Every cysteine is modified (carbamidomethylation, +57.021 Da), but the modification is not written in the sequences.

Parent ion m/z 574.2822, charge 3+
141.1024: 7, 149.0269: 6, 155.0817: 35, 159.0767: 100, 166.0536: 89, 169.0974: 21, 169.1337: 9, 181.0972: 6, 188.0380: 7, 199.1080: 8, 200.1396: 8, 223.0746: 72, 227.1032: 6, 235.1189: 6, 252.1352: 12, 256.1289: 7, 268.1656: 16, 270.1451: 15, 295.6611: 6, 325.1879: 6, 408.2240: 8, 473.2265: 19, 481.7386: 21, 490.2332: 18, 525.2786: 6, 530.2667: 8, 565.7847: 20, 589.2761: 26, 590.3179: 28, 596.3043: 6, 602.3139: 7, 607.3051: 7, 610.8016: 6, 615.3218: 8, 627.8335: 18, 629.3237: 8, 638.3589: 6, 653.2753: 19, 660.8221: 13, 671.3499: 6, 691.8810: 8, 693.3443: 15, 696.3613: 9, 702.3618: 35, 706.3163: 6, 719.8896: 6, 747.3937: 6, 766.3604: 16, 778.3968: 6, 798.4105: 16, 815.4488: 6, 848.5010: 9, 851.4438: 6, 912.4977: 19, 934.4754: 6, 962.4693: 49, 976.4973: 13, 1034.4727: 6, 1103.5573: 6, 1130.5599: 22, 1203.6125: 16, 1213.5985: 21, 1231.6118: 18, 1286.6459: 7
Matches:
#1 KQREEYQPATPGLGM[Oxidation] (99%)
Modified residues: oxidation on M15; Chemical formula: C73H117N21O25S; Error: -0.1 ppm; From protein: Transmembrane emp24 domain-containing protein 9 (Tmed9, Q99KF1); Measured neutral mass: 1719.825 Da
Peak annotations:
166.05	y1
223.07	y2
490.23	y5
671.35	b5
962.47	b7
481.74	b7 2+
530.27	b8 2+
1130.56	b9
565.78	b9 2+
1231.61	b10
693.34	b12 2+
778.40	b14 2+
159.08	y2-CH4SO
525.28	b4-NH3
473.23	b7-NH3 2+
1213.60	b10-H2O
607.31	b10-H2O 2+
934.48	a7
1203.61	a10
252.14	PAT-H2O internal
256.13	TPG internal
268.17	PGL internal
270.15	PAT internal
325.19	PGLG internal

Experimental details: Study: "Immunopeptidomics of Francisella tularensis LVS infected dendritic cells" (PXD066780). The peptides were measured without protease digestion. Run on Q Exactive.